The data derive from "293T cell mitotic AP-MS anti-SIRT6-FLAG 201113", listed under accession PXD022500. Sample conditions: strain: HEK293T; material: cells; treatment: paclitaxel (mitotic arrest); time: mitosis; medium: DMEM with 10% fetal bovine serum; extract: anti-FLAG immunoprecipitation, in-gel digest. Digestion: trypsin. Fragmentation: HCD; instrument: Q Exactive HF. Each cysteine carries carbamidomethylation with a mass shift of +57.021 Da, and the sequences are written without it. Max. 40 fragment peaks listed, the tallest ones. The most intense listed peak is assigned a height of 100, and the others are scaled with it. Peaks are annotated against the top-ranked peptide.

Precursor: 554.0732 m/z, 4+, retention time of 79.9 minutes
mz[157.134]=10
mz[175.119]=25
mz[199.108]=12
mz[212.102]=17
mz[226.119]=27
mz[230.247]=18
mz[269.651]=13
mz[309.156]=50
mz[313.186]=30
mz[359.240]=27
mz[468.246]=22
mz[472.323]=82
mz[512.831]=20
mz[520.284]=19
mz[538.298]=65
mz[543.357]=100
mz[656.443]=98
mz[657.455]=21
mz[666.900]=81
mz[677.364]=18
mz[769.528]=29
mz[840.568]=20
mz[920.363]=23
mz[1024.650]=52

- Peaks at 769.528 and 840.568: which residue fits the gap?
  The gap is 71.040, which matches alanine (A), residue mass 71.037.

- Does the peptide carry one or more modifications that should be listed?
  Modifications to report: none.

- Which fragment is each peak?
  175.12 -> y1, 199.11 -> int TP, 212.10 -> int PN, 226.12 -> int PQ, 309.16 -> int PPN, 313.19 -> b3, 359.24 -> y3, 468.25 -> int PQLE, 472.32 -> y4, 512.83 -> y10++, 520.28 -> b5-H2O, 538.30 -> b5, 543.36 -> y5, 656.44 -> y6, 666.90 -> y13++, 769.53 -> y7, 840.57 -> y8, 1024.65 -> y10

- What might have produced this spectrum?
  QALPQLETPPNPSALLALLAR
ID confidence: firm